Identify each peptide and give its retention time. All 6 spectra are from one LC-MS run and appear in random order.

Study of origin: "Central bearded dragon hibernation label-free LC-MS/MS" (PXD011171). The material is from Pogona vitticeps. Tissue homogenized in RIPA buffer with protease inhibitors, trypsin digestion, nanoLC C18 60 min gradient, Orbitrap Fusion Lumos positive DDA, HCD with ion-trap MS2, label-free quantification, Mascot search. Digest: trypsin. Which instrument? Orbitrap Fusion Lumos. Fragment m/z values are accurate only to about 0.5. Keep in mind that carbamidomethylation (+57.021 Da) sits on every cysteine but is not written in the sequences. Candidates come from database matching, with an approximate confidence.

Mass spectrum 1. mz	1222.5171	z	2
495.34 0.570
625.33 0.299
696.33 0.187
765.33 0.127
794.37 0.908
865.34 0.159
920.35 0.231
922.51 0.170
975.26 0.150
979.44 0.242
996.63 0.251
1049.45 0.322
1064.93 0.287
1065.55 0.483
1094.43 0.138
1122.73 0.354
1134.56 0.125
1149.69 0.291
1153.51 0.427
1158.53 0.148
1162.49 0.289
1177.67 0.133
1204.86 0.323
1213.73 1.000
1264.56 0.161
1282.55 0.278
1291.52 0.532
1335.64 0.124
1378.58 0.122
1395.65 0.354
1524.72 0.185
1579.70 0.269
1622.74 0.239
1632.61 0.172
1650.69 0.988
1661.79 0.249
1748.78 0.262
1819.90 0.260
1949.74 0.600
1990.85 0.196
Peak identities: 1213.73 precursor-H2O²⁺; 1650.69 b17; 794.37 y7; 1949.74 b20; 495.34 y4; 1291.52 b12; 1153.51 y12; 1122.73 y22²⁺; 1395.65 y14; 1049.45 b10; 625.33 b6; 1149.69 b23²⁺; 1162.49 b11; 1064.93 y21²⁺; 1282.55 y13; 1579.70 b16; 1748.78 y17; 1819.90 y18; 996.63 y20²⁺; 1661.79 y16; 979.44 y10; 920.35 b9; 696.33 b7; 1524.72 y15; 1632.61 b17-H2O; 922.51 y9; 1264.56 y13-H2O; 865.34 y8; 765.33 b8-H2O; 1134.56 a11; 1378.58 b13
Top candidate: AEDHGDASHELESSGGAPSDYGQK
Match confidence: 99%
RT: 37.0 min

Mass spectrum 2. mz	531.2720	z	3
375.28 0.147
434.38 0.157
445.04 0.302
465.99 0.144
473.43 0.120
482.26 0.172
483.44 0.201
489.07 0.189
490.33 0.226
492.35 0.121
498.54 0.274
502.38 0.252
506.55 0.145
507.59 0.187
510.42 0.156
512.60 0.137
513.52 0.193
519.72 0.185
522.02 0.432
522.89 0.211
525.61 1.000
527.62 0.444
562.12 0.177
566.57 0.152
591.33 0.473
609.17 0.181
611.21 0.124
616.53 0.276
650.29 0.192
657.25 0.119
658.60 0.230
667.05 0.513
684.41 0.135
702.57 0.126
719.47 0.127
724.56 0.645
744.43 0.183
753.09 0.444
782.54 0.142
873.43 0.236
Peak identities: 525.61 precursor-H2O³⁺; 724.56 y12²⁺; 667.05 y11²⁺; 591.33 y5; 753.09 y13²⁺; 445.04 y11³⁺; 616.53 y10²⁺; 873.43 b8; 490.33 y4; 489.07 y8²⁺; 744.43 b7; 375.28 y3; 719.47 y6; 492.35 b9-H2O²⁺
Top candidate: SGDTVRQEKTDTVR
Match confidence: 99%
RT: 28.6 min

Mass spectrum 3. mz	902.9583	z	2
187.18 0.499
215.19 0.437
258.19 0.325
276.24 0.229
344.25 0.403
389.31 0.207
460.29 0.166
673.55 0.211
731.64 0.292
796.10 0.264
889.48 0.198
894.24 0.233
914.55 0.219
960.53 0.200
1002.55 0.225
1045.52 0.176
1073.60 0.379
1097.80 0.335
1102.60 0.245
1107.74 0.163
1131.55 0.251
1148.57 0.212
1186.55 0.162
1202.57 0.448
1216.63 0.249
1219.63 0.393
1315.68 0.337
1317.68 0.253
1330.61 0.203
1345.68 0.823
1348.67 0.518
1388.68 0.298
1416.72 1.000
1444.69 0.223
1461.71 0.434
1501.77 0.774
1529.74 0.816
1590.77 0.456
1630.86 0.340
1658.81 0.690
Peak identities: 1416.72 b13; 1345.68 b12; 1529.74 b14; 1658.81 b15; 1348.67 y12; 187.18 a2; 1590.77 y14; 1202.57 y11-NH3; 215.19 b2; 1461.71 y13; 344.25 b3; 1219.63 y11; 258.19 y2-H2O; 1388.68 a13; 731.64 y13²⁺; 796.10 y14²⁺; 1317.68 a12; 1131.55 y10-NH3; 1216.63 b11; 1102.60 b10; 894.24 precursor-H2O²⁺; 276.24 y2; 1444.69 y13-NH3; 914.55 b8; 1148.57 y10; 673.55 b12²⁺; 389.31 y3; 1330.61 y12-H2O; 460.29 y4
Top candidate: TLEIEATRGMNEALEK
Match confidence: 99%
RT: 50.6 min

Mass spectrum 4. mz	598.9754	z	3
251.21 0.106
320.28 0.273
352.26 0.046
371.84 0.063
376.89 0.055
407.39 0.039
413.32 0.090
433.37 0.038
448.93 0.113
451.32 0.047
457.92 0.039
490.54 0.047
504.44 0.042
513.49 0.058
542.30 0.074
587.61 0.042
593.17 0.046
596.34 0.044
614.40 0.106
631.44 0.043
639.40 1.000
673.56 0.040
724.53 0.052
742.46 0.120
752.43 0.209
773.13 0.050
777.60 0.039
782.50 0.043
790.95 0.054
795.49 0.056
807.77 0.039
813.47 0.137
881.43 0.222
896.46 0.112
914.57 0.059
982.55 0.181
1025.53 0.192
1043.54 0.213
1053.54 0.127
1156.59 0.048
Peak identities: 639.40 y5; 320.28 y5²⁺; 881.43 y7; 1043.54 b9; 752.43 y6; 1025.53 b9-H2O; 982.55 y8; 813.47 b7; 1053.54 y9; 742.46 b6 or b13²⁺; 448.93 b8-H2O²⁺ or y11³⁺; 896.46 b8-H2O; 251.21 b2; 614.40 b5; 413.32 y3; 542.30 y4; 371.84 b6²⁺; 914.57 b8; 513.49 b9-H2O²⁺; 795.49 b7-H2O; 376.89 y6²⁺; 773.13 y13²⁺; 1156.59 b10; 451.32 b4; 352.26 b3; 593.17 precursor-H2O³⁺; 596.34 b5-H2O; 457.92 b8²⁺; 407.39 b7²⁺; 433.37 b4-H2O
Top candidate: LHTVYQATELPETHR
Match confidence: 98%
RT: 42.4 min

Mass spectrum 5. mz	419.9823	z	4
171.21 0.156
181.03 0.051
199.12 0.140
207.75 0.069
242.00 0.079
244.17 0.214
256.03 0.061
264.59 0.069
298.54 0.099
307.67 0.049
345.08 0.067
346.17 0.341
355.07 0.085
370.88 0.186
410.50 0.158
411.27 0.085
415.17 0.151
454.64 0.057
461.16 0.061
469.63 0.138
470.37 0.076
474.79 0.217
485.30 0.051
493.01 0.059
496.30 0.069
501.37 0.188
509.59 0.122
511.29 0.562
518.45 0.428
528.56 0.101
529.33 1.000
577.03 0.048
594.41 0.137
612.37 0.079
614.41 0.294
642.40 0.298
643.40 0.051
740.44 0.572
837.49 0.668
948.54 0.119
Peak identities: 529.33 y4 or b5; 837.49 y7; 740.44 y6; 518.45 y9²⁺; 346.17 y9³⁺; 642.40 b6; 614.41 a6; 244.17 y2 or b2; 501.37 a5; 410.50 y7-H2O²⁺; 469.63 b9²⁺ or y8²⁺; 345.08 b3
Top candidate: SRTPSLPTPPNREPK
Match confidence: 99%
RT: 38.4 min

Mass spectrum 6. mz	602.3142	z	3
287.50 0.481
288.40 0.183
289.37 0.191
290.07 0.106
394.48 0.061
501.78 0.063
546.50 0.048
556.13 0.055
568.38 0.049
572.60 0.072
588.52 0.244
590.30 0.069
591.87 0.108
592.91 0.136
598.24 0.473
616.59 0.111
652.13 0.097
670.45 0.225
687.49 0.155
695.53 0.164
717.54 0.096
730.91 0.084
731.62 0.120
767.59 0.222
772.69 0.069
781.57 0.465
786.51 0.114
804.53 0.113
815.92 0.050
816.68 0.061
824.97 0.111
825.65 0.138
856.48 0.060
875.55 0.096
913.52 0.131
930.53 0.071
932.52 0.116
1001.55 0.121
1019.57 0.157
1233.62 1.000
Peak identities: 1233.62 b13; 781.57 y16²⁺; 670.45 y6-NH3; 767.59 b16²⁺; 695.53 y14²⁺; 1019.57 b11; 687.49 y6; 913.52 y9-NH3; 1001.55 y10; 932.52 b10; 786.51 y7; 804.53 b8; 652.13 y13²⁺; 875.55 b9; 717.54 b7; 730.91 y15²⁺; 930.53 y9; 772.69 y16-H2O²⁺; 856.48 y8-NH3; 815.92 b17²⁺
Top candidate: SRTASLTSAGSVDGSRPR
Match confidence: 99%
RT: 34.4 min